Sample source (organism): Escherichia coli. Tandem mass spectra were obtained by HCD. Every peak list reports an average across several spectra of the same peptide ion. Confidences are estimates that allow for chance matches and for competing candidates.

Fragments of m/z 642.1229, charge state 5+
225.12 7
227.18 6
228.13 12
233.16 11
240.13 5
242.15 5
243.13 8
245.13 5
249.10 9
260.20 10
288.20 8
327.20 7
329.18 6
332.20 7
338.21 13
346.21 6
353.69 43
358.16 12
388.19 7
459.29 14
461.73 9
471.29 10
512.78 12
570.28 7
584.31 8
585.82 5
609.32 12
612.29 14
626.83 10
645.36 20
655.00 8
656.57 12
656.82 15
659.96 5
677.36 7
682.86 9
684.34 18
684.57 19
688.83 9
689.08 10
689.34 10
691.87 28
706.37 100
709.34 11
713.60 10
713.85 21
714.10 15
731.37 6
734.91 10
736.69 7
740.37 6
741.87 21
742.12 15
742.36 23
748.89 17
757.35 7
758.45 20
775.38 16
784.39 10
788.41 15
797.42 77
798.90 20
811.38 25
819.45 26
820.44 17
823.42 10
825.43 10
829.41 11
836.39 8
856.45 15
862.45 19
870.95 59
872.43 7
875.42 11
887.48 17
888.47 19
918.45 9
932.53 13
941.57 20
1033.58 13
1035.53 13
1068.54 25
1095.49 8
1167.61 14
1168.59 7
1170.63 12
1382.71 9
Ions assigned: 346.21 y3, 459.29 y4, 645.36 y6, 758.45 y7, 887.48 y8, 512.78 y9++, 570.28 y10++, 626.83 y11++, 684.34 y12++, 741.87 y13++, 862.45 y15++, 736.69 y19+++, 829.41 y21+++, 243.13 b2, 742.36 b12++, 329.18 y3-NH3, 225.12 b2-H2O, 338.21 b3-H2O, 1095.49 b9-H2O, 797.42 b13-H2O++, 888.47 y8 13C
Peptide: EILVEHYDNIEQKIDDIDHEIADLQAK (75%) or EILVEHYDNIEQKIDN[Deamidated]IDHEIADLQAK (10%)